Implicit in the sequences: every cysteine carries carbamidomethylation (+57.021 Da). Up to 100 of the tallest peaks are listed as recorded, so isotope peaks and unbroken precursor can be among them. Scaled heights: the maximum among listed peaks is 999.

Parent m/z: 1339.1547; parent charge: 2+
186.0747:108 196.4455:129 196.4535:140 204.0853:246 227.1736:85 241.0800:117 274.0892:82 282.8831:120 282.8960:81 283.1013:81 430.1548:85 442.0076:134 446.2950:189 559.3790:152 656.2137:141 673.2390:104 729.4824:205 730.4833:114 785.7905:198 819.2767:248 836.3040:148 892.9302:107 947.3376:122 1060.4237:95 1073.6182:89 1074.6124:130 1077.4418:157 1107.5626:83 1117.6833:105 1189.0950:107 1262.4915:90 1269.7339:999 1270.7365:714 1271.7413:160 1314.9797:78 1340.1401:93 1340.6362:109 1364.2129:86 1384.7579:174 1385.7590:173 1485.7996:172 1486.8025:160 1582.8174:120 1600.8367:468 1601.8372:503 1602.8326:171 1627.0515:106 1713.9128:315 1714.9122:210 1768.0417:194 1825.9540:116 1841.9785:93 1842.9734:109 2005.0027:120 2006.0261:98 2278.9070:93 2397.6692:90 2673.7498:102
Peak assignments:
m/z 446.2950: y(4)
m/z 559.3790: y(5)
m/z 729.4824: y(7)
m/z 1073.6182: y(10)
m/z 1269.7339: y(12)
m/z 1384.7579: y(13)
m/z 1485.7996: y(14)
m/z 1600.8367: y(15)
m/z 1713.9128: y(16)
m/z 1841.9785: y(17)
m/z 1189.0950: y(21)(2+)
m/z 430.1548: b(4)
m/z 673.2390: b(6)
m/z 836.3040: b(7)
m/z 1077.4418: b(9)
m/z 1582.8174: y(15)-H2O
m/z 283.1013: b(3)-H2O
m/z 656.2137: b(6)-NH3
m/z 819.2767: b(7)-NH3
m/z 947.3376: b(8)-NH3
m/z 1060.4237: b(9)-NH3
m/z 227.1736: internal-IL
m/z 730.4833: y(7) isotope
m/z 1270.7365: y(12) isotope
m/z 1271.7413: y(12) 2nd isotope
m/z 1385.7590: y(13) isotope
m/z 1486.8025: y(14) isotope
m/z 1601.8372: y(15) isotope
m/z 1602.8326: y(15) 2nd isotope
m/z 1714.9122: y(16) isotope
m/z 1842.9734: y(17) isotope
Suggested sequence: GNEEENYQIDTDPVTNEGILSVIK (high, 90%)
Theoretical neutral mass: 2676.2766 Da | Precursor mass error: +6.8 ppm | Intensity explained: 68% | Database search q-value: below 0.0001 | From protein: Cadherin 26, tandem duplicate 1 (A0A671W4A9) | Protein positions: 307-330

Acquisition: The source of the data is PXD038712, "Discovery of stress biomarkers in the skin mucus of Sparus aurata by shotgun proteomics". This one is from Sparus aurata. Sample details: material: skin mucus; treatment: hypoxia. Peptides were produced with trypsin as the protease. Mass spectrometer used: Q Exactive.